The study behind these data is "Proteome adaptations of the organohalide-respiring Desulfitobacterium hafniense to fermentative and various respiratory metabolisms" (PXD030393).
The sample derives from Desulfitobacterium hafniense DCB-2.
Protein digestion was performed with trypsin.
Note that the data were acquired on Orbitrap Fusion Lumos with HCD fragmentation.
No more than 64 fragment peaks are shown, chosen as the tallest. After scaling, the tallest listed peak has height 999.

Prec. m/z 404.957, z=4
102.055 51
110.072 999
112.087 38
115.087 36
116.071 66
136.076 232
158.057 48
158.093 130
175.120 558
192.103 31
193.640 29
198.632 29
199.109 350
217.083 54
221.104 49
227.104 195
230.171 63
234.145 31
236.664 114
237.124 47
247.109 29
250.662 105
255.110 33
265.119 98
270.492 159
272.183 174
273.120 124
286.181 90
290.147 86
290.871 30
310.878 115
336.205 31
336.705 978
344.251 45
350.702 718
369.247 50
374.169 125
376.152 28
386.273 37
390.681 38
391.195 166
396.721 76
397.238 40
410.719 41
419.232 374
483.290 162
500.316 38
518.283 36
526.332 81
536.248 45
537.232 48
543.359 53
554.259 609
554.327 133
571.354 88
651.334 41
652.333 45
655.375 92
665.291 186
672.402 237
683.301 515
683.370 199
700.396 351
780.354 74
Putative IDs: {"[+229.1629]-RNAEHPEYTDR": 0.99}
Molecular formula: C65[13C]4H106N21[15N]O23 | Calculated monoisotopic mass: 1615.7906 Da | Share of listed intensity explained: 75% | Bond coverage: 10 of 10 | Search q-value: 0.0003 | From protein: Lysine--tRNA ligase (lysS, B8FZE8) | Location: 384-394 | Measured neutral mass: 1615.799 Da | Residues whose order the peaks leave open: none
Ions assigned: y1 175.12; y2 290.15; y3 391.20; y4 554.26; y5 683.30; y6 780.35; y6^2+ 390.68; b1 386.27; b1^2+ 193.64; b2 500.32; b2^2+ 250.66; b3 571.35; b3^2+ 286.18; b4 700.40; b4^2+ 350.70; b5^2+ 419.23; y1-NH3 158.09; y2-NH3 273.12; y3-NH3 374.17; y4-H2O 536.25; y4-NH3 537.23; y5-H2O 665.29; b2-NH3 483.29; b3-NH3 554.33; b4-NH3 683.37; b5-NH3^2+ 410.72; a3 543.36; a4 672.40; int. PE-CO 199.11; int. TD 217.08; int. PE 227.10; int. YT-CO 237.12; int. YT-H2O 247.11; int. YT 265.12; imm E 102.06; imm H 110.07; imm R-NH3 112.09; imm Y 136.08; intact tag 230.17